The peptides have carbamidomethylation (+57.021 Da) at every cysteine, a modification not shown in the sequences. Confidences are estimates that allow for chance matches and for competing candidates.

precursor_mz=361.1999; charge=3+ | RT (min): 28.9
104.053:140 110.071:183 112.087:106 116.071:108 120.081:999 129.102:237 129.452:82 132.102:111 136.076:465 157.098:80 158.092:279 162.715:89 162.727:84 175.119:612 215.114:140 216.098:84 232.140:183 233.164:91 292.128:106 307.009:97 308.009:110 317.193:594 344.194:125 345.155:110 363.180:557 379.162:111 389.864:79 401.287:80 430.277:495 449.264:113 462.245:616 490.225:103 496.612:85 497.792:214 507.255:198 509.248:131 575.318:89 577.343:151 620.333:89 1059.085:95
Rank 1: KTNYLVMGR
Probability: 99%
PTMs: none; Calculated mass: 1080.5750 Da; Precursor error: +2.6 ppm; Explained intensity: 45%; Bond coverage: 6 of 8; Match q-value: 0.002; Source protein: Replication factor C subunit 1 (RFC1, P35251); Protein positions: 444-452
Identified fragments:
104.053 140 imm. M
110.071 183 unassigned
112.087 106 imm. R-NH3
116.071 108 unassigned
120.081 999 unassigned
129.102 237 unassigned
129.452 82 unassigned
132.102 111 unassigned
136.076 465 imm. Y
157.098 80 unassigned
158.092 279 y1-NH3
162.715 89 unassigned
162.727 84 unassigned
175.119 612 y1
215.114 140 y2-NH3
216.098 84 internal TN
232.140 183 y2
233.164 91 unassigned
292.128 106 unassigned
307.009 97 unassigned
308.009 110 unassigned
317.193 594 unassigned
344.194 125 b3
345.155 110 unassigned
363.180 557 y3
379.162 111 internal TNY
389.864 79 unassigned
401.287 80 unassigned
430.277 495 unassigned
449.264 113 unassigned
462.245 616 y4
490.225 103 b4-NH3
496.612 85 unassigned
497.792 214 unassigned
507.255 198 b4
509.248 131 unassigned
575.318 89 unassigned
577.343 151 unassigned
620.333 89 b5
1059.085 95 unassigned

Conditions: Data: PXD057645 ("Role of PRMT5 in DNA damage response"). The sample material stems from Homo sapiens. The study examines PRMT5, a symmetric arginine dimethyltransferase, and its interacting nuclear and mitochondrial proteins in human cells, and evaluates arginine methylation of these partners. Enzymatic digestion was performed using trypsin. The spectra come from Orbitrap Exploris 240, and fragmentation was by HCD.